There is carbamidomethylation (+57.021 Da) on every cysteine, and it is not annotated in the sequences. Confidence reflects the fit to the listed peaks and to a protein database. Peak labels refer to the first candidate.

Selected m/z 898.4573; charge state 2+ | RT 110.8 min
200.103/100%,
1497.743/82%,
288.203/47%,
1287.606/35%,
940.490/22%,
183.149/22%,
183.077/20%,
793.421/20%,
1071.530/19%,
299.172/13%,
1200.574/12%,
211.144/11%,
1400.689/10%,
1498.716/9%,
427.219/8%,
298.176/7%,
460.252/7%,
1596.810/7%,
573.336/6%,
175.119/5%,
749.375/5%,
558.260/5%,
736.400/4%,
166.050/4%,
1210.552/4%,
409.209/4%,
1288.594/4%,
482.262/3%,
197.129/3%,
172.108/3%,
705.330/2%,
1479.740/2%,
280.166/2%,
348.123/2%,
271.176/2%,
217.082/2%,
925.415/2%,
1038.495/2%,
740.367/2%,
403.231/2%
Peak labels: 200.103 -> b2, 1497.743 -> y13, 288.203 -> y2, 1287.606 -> y11, 940.490 -> y8, 183.149 -> int. PL-CO, 183.077 -> b2-NH3, 793.421 -> y7, 1071.530 -> y9, 299.172 -> b3, 1200.574 -> y10, 211.144 -> int. PL, 1400.689 -> y12, 427.219 -> int. PLSE, 298.176 -> int. PLS, 460.252 -> y4, 1596.810 -> y14, 573.336 -> y5, 175.119 -> y1, 749.375 -> y13++, 558.260 -> int. PLSEM, 736.400 -> y6, 197.129 -> int. VP, 172.108 -> a2, 705.330 -> int. PLSEMF, 1479.740 -> y13-H2O, 280.166 -> int. PLS-H2O, 348.123 -> int. SEM, 271.176 -> a3, 217.082 -> int. SE, 740.367 -> y13-H2O++, 403.231 -> y3
Leading candidate: AQVPLSEMFGYIGDLR
Match confidence: 99%
Modified residues: none; Precursor error: +1.4 ppm; Cleavages seen: 14 of 15; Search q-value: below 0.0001; Protein match: Elongation factor G (fusA, A0A4Y4B0X9); Order not shown by the fragments: A1-Q2

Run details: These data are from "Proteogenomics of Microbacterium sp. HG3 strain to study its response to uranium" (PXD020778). This sample is of Microbacterium sp. origin. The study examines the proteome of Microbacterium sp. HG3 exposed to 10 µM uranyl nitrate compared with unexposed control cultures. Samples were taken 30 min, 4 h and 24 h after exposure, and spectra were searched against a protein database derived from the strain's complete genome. Conditions of this sample: strain: HG3. Protease: trypsin. MS instrument: Q Exactive HF.